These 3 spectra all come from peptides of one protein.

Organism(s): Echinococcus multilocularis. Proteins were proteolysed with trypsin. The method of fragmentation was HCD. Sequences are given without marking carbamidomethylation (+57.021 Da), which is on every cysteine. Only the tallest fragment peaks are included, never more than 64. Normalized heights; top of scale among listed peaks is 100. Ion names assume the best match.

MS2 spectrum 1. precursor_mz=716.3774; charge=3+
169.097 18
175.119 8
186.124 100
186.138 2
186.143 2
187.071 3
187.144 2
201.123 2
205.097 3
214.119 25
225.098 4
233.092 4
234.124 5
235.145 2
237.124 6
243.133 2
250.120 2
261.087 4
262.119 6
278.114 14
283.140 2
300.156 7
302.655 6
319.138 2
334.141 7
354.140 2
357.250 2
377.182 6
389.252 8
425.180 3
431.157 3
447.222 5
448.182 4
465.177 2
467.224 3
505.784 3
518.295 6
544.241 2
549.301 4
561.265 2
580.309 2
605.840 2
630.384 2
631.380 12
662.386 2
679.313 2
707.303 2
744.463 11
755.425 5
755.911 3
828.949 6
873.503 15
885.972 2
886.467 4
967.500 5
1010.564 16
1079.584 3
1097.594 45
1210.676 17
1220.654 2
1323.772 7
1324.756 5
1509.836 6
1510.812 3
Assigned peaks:
y1 175.119
a2 186.124
internal GE 187.071
internal IS 201.123
internal FG 205.097
b2 214.119
internal SH 225.098
internal NF-CO 234.124
internal EL 243.133
internal YN-CO 250.120
internal NF 262.119
internal YN 278.114
internal GEL 300.156
internal NFG 319.138
internal FGE 334.141
internal SHE 354.140
b3 377.182
y3 389.252
internal YNF 425.180
internal FGEL 447.222
internal NFGE 448.182
internal ISHE 467.224
y8 2+ 505.784
y4 518.295
y9 2+ 549.301
y10 2+ 605.840
y5 631.380
y11 2+ 662.386
y6 744.463
y13 2+ 755.425
y14 2+ 828.949
y7 873.503
y15 2+ 885.972
y16 2+ 967.500
y8 1010.564
y9-H2O 1079.584
y9 1097.594
y10 1210.676
y11 1323.772
y13 1509.836
Peptide candidates: {"NVYNFGELISHEILETLR": 0.99}

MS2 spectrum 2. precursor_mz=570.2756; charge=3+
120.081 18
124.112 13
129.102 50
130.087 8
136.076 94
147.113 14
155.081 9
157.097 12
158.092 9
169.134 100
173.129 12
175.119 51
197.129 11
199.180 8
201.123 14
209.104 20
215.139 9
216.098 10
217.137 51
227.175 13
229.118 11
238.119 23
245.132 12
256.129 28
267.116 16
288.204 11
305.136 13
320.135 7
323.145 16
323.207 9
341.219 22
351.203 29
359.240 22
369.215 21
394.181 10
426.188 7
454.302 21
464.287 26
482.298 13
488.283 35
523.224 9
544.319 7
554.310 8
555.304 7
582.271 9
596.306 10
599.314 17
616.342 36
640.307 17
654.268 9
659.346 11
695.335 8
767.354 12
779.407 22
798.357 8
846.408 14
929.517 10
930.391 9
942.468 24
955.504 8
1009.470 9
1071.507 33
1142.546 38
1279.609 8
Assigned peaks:
imm. Y 136.076
y1-NH3 158.092
y1 175.119
internal HA 209.104
a2 217.137
b2 245.132
y2 288.204
internal GQH 323.145
y3 359.240
internal GQHA 394.181
y4 488.283
y5-NH3 599.314
y5 616.342
y10 2+ 640.307
y11-H2O 2+ 695.335
b7 767.354
y6 779.407
y7 942.468
y8 1071.507
y9 1142.546
y10 1279.609
Peptide candidates: {"LMGQHAEYYQEALR": 0.99}

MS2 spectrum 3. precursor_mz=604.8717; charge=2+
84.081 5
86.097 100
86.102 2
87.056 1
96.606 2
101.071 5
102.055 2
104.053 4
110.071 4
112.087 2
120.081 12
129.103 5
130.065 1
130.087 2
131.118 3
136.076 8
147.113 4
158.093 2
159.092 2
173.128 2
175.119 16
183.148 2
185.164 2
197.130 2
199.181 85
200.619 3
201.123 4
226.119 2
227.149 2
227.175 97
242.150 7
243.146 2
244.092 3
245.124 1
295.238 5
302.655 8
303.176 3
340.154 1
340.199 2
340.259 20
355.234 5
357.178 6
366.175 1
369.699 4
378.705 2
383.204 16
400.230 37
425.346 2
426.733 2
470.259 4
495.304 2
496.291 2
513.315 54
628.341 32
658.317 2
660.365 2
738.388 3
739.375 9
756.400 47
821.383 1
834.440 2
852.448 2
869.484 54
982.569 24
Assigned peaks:
imm. L/I 86.097
imm. Q 101.071
imm. R-NH3 112.087
y1-NH3 158.093
y1 175.119
a2 199.181
internal PGA 226.119
b2 227.175
internal LQ 242.150
internal QD 244.092
y3 303.176
b3 340.259
internal ILQ 355.234
internal LQD 357.178
y7-H2O 2+ 369.699
y7 2+ 378.705
y4-NH3 383.204
y4 400.230
y8-NH3 2+ 426.733
internal ILQD 470.259
y5-NH3 496.291
y5 513.315
y6 628.341
y7-H2O 738.388
y7-NH3 739.375
y7 756.400
y8 869.484
y9 982.569
Peptide candidates: {"LLILQDLPGAR": 0.99}

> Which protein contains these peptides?
26S proteasome non-ATPase regulatory subunit 13 (EmuJ_001148200, A0A068YGJ1).

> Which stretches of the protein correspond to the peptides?
LLILQDLPGAR (53-63), LMGQHAEYYQEALR (96-109), NVYNFGELISHEILETLR (140-157).

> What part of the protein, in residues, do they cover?
14% coverage, from 43 of 308 residues.